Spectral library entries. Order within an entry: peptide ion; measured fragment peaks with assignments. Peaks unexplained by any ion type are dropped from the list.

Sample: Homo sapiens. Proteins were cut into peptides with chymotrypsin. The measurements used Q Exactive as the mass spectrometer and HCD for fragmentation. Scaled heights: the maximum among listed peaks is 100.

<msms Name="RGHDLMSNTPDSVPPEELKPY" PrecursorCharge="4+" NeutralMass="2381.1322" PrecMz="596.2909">
<mz>136.076 182.081 279.134 282.108 300.118 438.230 456.208 466.214 469.228 486.755 497.731 506.735 579.304 612.773 647.284 656.288 694.376 710.337 875.451 911.408 972.502 984.469 994.451 1012.462</mz>
<rel>15 12 32 30 20 16 24 9 11 100 10 28 11 12 24 9 39 12 17 11 26 9 8 36</rel>
<annotation>"imm(Y)" "y1" "y2" "PDS-H2O internal" "PDS internal" "y7 2+" "b8 2+" "b4" "PEEL internal" "y8 2+" "b9-H2O 2+" "b9 2+" "b5" "b11 2+" "b12-H2O 2+" "b12 2+" "PPEELK internal" "b6" "y7" "b8" "y8" "a9" "b9-H2O" "b9"</annotation>
</msms>
Est. probability: 99%

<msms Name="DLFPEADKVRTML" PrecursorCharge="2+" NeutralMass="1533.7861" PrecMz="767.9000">
<mz>120.081 132.102 199.107 201.123 217.134 227.103 229.118 245.128 298.140 374.169 376.187 413.165 467.262 520.290 522.777 531.784 541.258 571.303 580.310 619.359 644.839 645.339 653.844 710.391 747.453 759.393 862.481 933.517 1062.560 1141.613 1142.588 1159.613 1306.678</mz>
<rel>52 2 6 32 2 13 49 2 5 2 6 6 4 6 2 5 2 3 100 7 2 3 26 2 15 2 9 18 12 2 3 82 5</rel>
<annotation>"imm(F)" "y1" "PE-CO internal" "a2" "FP-CO internal" "PE internal" "b2" "FP internal" "PEA internal" "FPE internal" "b3" "PEAD internal" "y8 2+" "y4" "y9-H2O 2+" "y9 2+" "PEADK internal" "y10-H2O 2+" "y10 2+" "y5" "y11-H2O 2+" "y11-H2O 2+ isotope" "y11 2+" "y12 2+" "y6" "prec-NH3 2+" "y7" "y8" "y9" "y10-H2O" "y10-NH3" "y10" "y11"</annotation>
</msms>
Est. probability: 99%

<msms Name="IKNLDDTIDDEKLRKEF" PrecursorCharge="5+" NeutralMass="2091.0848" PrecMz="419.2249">
<mz>120.081 166.086 226.155 356.230 466.273 471.256 475.277 532.790 581.295 581.793 590.304 646.846 692.407 697.373</mz>
<rel>100 28 24 10 7 16 14 25 8 9 100 34 10 9</rel>
<annotation>"imm(F)" "y1" "b4-H2O 2+" "b3" "y7-H2O 2+" "KNLD internal" "y7 2+" "y8 2+" "y9-H2O 2+" "y9-NH3 2+" "y9 2+" "y10 2+" "y5" "y11 2+"</annotation>
</msms>
Est. probability: 99%